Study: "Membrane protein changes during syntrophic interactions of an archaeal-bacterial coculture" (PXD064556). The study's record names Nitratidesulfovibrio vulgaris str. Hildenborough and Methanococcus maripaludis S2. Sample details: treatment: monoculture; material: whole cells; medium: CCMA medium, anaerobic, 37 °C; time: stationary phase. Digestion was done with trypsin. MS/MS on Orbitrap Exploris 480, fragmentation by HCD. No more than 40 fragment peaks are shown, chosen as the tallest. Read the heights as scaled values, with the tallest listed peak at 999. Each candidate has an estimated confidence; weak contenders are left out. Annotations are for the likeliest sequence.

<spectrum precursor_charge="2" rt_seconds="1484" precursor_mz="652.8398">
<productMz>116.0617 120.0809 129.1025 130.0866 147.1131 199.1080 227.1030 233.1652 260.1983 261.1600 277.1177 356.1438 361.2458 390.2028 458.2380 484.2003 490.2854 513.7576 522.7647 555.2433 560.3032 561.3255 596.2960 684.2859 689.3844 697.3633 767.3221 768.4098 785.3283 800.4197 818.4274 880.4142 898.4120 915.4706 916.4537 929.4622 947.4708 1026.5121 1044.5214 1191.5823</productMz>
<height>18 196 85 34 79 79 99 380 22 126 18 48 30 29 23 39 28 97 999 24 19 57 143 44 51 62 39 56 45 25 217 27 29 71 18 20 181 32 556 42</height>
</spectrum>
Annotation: y1+ (147.11), y2+ (260.20), y5+ (560.30), y6+ (697.36), y7+ (768.41), y8+ (915.47), y8++ (458.24), y9+ (1044.52), y9++ (522.76), y10+ (1191.58), y10++ (596.30), b2+ (261.16), b3+ (390.20), y1-H2O+ (129.10), y1-NH3+ (130.09), y9-H2O+ (1026.51), y9-H2O++ (513.76), a2+ (233.17), int FE (277.12), imm. F (120.08)
Candidates:
* IFEFAHENGLK (prob. 99%)
Modifications: none
Elemental formula: C61H89N15O17
Calculated monoisotopic mass: 1303.6561 Da
Error: +6.9 ppm
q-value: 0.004
Precursor neutral mass: 1303.665 Da
Order not shown by the fragments: E7-G9
Looks chimeric with: LFPEEQAETLK, charge 2, m/z 652.84; its peaks: y3+ (361.25), y4+ (490.29), y5+ (561.33), y6+ (689.38), y7+ (818.43), y8+ (947.47)